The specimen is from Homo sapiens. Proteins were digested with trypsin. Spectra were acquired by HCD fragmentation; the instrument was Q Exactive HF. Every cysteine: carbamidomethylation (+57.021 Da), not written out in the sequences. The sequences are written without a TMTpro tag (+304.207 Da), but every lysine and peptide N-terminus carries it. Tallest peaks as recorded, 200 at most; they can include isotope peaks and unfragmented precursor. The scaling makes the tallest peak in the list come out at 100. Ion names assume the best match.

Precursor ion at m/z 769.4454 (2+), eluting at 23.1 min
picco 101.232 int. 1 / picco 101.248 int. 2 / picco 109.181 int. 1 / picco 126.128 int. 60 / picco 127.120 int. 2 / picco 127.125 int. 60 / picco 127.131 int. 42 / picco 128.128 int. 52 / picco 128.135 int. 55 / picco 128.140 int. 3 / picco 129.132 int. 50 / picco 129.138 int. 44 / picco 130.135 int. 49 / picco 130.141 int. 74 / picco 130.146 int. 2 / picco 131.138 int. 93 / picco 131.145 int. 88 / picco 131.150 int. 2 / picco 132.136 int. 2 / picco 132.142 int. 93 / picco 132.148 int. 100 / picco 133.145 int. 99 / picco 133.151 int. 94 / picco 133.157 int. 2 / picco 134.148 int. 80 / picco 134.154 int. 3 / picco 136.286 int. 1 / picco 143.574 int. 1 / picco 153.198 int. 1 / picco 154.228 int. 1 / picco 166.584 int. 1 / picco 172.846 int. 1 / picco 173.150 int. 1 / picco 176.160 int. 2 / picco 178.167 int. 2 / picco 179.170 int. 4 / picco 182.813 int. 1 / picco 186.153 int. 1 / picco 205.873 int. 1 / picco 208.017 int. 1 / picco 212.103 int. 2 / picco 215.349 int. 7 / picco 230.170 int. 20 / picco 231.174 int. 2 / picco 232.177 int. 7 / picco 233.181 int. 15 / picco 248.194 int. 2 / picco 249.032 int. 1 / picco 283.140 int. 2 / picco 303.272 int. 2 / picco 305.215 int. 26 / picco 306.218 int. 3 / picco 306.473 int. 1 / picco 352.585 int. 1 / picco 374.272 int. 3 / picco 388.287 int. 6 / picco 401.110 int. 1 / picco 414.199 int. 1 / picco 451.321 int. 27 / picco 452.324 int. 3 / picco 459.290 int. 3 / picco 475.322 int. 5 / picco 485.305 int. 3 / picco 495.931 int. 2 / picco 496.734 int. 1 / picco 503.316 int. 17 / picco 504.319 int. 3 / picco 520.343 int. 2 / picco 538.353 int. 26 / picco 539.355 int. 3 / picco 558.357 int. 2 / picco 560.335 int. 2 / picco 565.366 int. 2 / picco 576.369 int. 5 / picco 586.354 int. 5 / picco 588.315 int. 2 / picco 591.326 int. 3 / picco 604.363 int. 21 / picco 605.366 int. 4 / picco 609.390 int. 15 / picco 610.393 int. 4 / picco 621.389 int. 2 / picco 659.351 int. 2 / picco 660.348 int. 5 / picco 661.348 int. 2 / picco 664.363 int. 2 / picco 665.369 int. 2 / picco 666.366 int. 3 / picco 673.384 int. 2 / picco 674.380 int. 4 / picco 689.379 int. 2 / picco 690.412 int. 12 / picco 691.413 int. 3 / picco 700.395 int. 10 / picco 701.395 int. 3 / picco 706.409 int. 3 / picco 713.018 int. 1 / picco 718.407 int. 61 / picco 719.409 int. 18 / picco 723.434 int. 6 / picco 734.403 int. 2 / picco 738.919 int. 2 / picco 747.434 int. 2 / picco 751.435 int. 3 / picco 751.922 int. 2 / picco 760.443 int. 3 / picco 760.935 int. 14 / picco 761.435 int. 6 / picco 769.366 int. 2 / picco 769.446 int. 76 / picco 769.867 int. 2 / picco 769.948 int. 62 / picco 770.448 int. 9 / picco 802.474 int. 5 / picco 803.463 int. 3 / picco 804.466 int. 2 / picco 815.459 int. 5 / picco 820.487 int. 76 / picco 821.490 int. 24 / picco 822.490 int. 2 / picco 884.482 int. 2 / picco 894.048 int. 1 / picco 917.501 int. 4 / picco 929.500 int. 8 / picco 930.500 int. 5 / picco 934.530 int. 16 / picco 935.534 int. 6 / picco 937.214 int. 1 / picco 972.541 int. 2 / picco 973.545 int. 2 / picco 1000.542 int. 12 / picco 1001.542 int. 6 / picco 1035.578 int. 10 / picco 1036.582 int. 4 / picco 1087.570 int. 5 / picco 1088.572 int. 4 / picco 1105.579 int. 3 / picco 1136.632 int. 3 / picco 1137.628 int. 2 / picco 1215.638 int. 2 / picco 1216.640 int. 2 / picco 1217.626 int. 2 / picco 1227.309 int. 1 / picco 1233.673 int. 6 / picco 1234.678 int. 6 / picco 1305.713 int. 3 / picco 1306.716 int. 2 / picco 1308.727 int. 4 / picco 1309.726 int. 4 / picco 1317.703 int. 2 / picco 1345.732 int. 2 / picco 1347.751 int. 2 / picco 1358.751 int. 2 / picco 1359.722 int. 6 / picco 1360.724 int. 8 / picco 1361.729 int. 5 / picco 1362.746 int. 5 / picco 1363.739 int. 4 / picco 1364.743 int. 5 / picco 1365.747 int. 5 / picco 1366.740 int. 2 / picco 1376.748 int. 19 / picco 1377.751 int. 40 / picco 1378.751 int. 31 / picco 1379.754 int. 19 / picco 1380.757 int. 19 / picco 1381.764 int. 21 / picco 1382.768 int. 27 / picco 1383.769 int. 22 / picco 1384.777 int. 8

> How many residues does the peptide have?
A total of 9 residues.

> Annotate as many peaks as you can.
{"451.32": "y1+ +K", "538.35": "y2+ +S", "609.39": "y3+ +A", "723.43": "y4+ +N", "820.49": "y5+ +P", "934.53": "y6+ +N", "1035.58": "y7+ +T", "1136.63": "y8+ +T", "503.32": "b2+ +PT", "604.36": "b3+ +T", "718.41": "b4+ +N", "815.46": "b5+ +P", "929.50": "b6+ +N", "1000.54": "b7+ +A", "1087.57": "b8+ +S", "520.34": "y2-H2O+", "706.41": "y4-NH3+", "802.47": "y5-H2O+", "803.46": "y5-NH3+", "917.50": "y6-NH3+", "485.31": "b2-H2O+", "586.35": "b3-H2O+", "700.40": "b4-H2O+", "374.27": "a1+", "475.32": "a2+", "576.37": "a3+", "690.41": "a4+", "972.54": "a7+", "760.44": "prec-H2O++", "760.94": "prec-NH3++", "769.45": "prec++", "212.10": "internal-NP", "283.14": "internal-PNA", "414.20": "internal-TTNP", "305.22": "tag ion", "126.13": "reporter", "127.12": "reporter", "127.13": "reporter", "127.13": "reporter", "128.13": "reporter", "128.14": "reporter", "128.14": "reporter", "129.13": "reporter", "129.14": "reporter", "130.14": "reporter", "130.14": "reporter", "130.15": "reporter", "131.14": "reporter", "131.15": "reporter", "131.15": "reporter", "132.14": "reporter", "132.14": "reporter", "132.15": "reporter", "133.15": "reporter", "133.15": "reporter", "133.16": "reporter", "134.15": "reporter", "134.15": "reporter", "306.22": "tag ion 13C", "452.32": "y1+ 13C", "504.32": "b2+ 13C", "539.36": "y2+ 13C", "605.37": "b3+ 13C", "610.39": "y3+ 13C", "691.41": "a4+ 13C", "701.40": "b4-H2O+ 13C", "719.41": "b4+ 13C", "761.44": "prec-NH3++ 13C", "769.95": "prec++ 13C", "770.45": "prec++ 13C2", "804.47": "y5-NH3+ 13C", "821.49": "y5+ 13C", "822.49": "y5+ 13C2", "930.50": "b6+ 13C", "935.53": "y6+ 13C", "973.55": "a7+ 13C", "1001.54": "b7+ 13C", "1036.58": "y7+ 13C", "1088.57": "b8+ 13C", "1137.63": "y8+ 13C"}

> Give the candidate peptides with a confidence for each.
PTTNPNASK
Posterior probability: 0.99

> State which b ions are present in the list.
b2, b3, b4, b5, b6, b7 and b8.

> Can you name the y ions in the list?
y1, y2, y3, y4, y5, y6, y7 and y8.

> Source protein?
Cysteine and glycine-rich protein 1 (CSRP1, P21291), residues 100 to 108.